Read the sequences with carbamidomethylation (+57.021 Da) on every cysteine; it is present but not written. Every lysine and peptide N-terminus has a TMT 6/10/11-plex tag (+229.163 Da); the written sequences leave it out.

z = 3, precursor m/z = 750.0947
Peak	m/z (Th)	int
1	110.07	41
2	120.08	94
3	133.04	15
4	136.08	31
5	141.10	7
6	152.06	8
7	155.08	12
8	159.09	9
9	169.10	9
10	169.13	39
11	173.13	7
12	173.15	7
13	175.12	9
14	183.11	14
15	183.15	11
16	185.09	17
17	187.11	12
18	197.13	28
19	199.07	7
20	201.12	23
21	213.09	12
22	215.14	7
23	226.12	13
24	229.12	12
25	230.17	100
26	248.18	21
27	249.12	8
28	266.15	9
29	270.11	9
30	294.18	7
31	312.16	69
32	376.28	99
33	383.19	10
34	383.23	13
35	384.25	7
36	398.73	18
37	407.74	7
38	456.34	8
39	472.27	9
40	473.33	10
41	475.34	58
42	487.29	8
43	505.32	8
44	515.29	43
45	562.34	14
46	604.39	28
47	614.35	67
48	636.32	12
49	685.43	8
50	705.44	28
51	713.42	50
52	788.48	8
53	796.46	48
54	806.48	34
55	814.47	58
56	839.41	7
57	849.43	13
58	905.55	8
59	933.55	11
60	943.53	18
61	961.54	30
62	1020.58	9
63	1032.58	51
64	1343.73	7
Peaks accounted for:
376.28,y1
475.34,y2
604.39,y3
705.44,y4
806.48,y5
905.55,y6
1020.58,y7
384.25,b2
515.29,b3
614.35,b4
713.42,b5
814.47,b6
961.54,b7
1032.58,b8
1343.73,b11
294.18,y3-NH3 2+
788.48,y5-H2O
796.46,b6-H2O
943.53,b7-H2O
487.29,a3
685.43,a5
933.55,a7
141.10,internal AP-CO
169.10,internal AP
169.13,internal PV-CO
173.13,internal VT-CO
183.11,internal VT-H2O
197.13,internal PV
201.12,internal VT
229.12,internal EV
249.12,internal TF
312.16,internal PVN[Deamidated]
383.19,internal APVN[Deamidated]
120.08,imm(F)
230.17,cleaved tag
Best hit: PGMVVTFAPVN[Deamidated]VTTEVK
Match confidence: high, 99%
Modifications: deamidation on N11
Share of listed intensity explained: 75%
Protein: Elongation factor 1-alpha 1 (Eef1a1, P10126)
Residues whose order the peaks leave open: P1-G2, P9-V10

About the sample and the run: Taxon: Mus musculus. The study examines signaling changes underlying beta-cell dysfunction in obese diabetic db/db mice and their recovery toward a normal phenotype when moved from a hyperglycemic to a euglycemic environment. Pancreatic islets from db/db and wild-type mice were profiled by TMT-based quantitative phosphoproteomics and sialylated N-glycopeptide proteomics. Experimental condition: strain: C57BL/6J; material: pancreatic islets.